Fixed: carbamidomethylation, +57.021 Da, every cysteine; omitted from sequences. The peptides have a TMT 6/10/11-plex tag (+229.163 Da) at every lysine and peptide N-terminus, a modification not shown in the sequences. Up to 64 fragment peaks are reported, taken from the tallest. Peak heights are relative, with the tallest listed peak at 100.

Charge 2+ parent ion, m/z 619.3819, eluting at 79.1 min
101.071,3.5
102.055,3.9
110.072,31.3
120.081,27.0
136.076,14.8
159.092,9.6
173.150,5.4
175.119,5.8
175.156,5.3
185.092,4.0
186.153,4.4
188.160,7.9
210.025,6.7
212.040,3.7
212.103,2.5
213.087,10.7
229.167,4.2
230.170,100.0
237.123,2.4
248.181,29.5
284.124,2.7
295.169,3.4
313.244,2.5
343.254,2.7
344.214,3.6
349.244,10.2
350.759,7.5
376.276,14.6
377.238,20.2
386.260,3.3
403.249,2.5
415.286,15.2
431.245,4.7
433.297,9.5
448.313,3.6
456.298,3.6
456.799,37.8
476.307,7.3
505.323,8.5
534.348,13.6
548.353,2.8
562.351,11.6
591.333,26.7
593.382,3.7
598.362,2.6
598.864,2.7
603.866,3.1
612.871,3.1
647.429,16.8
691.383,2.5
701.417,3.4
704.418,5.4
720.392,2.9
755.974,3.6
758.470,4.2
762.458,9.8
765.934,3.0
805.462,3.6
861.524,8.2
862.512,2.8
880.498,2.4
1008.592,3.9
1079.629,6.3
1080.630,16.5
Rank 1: FVDLTGK
Probability correct: 99%
Competing matches: n/a
PTMs: only the fixed ones; Backbone bonds with an ion: 6 of 6; Source protein: Mannose-binding protein C (MBL, O02659); Location: 196-202; Species: Bos taurus; Neutral mass: 1236.749 Da; Stretches of unproven order: none
Fragment assignments:
mz,ion
120.081,F immonium
230.170,cleaved tag
349.244,a1
376.276,y1
377.238,b1
415.286,y2-H2O
433.297,y2
448.313,a2
476.307,b2
534.348,y3
591.333,b3
647.429,y4
704.418,b4
762.458,y5
805.462,b5
861.524,y6

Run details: Sample source (organism): Bos taurus. The sample: material: serum. Digestion of the proteins employed trypsin. The experiment used Q Exactive as its mass spectrometer.